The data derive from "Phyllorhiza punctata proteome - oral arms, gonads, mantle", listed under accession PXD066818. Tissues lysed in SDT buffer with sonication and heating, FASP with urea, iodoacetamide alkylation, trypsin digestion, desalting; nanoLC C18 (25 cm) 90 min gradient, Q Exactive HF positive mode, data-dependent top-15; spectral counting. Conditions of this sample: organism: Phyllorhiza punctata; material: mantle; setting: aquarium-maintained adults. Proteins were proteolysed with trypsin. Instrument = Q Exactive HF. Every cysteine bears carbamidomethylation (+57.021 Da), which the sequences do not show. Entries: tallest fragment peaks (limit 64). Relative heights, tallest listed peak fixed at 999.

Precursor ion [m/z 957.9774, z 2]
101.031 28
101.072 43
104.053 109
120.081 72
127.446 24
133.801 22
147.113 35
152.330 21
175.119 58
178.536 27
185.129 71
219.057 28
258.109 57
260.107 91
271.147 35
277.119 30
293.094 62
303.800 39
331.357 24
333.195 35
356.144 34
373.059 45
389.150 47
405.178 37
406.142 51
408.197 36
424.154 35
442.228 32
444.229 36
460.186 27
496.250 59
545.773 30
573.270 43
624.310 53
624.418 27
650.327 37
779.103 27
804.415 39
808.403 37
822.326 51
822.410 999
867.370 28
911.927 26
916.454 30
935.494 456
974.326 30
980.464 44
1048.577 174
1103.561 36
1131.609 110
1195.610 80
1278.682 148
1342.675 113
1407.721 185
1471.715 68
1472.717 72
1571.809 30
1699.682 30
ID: LAMQEFM(+15.99)ILPTGASSFR, probability 0.99
Chemical formula: C85H135N21O25S2 | Calculated monoisotopic mass: 1913.9379 Da | Matched intensity: 80% | Bonds covered: 10 of 16 | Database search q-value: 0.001 | Stretches of unproven order: L1-A2, M3-Q4, P10-T11, G12-A13, S14-F16
Interpreted peaks: {"101.07": "imm Q", "104.05": "imm M", "120.08": "imm F", "175.12": "y1", "185.13": "b2", "258.11": "internal-QE", "260.11": "internal-MQ", "277.12": "internal-EF", "389.15": "internal-MQE", "405.18": "internal-QEF", "406.14": "internal-EFM(+15.99)-H2O", "408.20": "internal-FM(+15.99)I", "424.15": "internal-EFM(+15.99)", "444.23": "b4", "460.19": "internal-AMQE", "496.25": "y4", "573.27": "b5", "624.31": "y6", "822.41": "y8", "867.37": "b7", "916.45": "b8-CH4SO", "935.49": "y9", "980.46": "b8", "1048.58": "y10", "1131.61": "y11-CH4SO", "1195.61": "y11", "1278.68": "y12-CH4SO", "1342.68": "y12", "1407.72": "y13-CH4SO", "1471.72": "y13", "1472.72": "y13 iso1"}